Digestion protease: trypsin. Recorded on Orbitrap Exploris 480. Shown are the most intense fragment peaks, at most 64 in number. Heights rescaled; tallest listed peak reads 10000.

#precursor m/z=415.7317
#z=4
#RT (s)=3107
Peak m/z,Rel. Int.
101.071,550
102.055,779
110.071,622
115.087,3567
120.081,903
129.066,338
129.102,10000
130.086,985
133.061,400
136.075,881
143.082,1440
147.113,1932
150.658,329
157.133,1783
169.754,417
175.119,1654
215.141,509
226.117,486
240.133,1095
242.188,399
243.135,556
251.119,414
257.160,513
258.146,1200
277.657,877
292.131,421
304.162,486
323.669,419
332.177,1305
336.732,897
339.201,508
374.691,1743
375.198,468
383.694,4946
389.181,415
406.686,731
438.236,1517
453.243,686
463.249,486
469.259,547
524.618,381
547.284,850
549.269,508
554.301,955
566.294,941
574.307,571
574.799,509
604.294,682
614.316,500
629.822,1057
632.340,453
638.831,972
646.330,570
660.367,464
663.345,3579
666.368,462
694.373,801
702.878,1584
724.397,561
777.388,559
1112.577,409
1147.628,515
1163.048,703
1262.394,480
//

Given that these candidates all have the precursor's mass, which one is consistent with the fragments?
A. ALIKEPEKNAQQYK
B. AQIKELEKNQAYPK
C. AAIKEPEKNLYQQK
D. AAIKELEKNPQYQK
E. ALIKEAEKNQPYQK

Answer: D
Matched b and y fragment ions: 3 for A, 1 for B, 8 for C, 12 for D and 6 for E.

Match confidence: 0.99
Assignments: 101.071: imm. Q | 102.055: imm. E | 115.087: a2 | 129.102: y1-H2O | 130.086: y1-NH3 | 136.075: imm. Y | 143.082: b2 | 147.113: y1 | 257.160: b5++ | 258.146: y2-NH3 | 332.177: y5++ | 389.181: internal PQY | 438.236: y3 | 453.243: y7++ | 549.269: y4-NH3 | 566.294: y4 | 574.307: y9++ | 629.822: y10-H2O++ | 638.831: y10++ | 663.345: y5 | 694.373: y11-NH3++ | 702.878: y11++ | 777.388: y6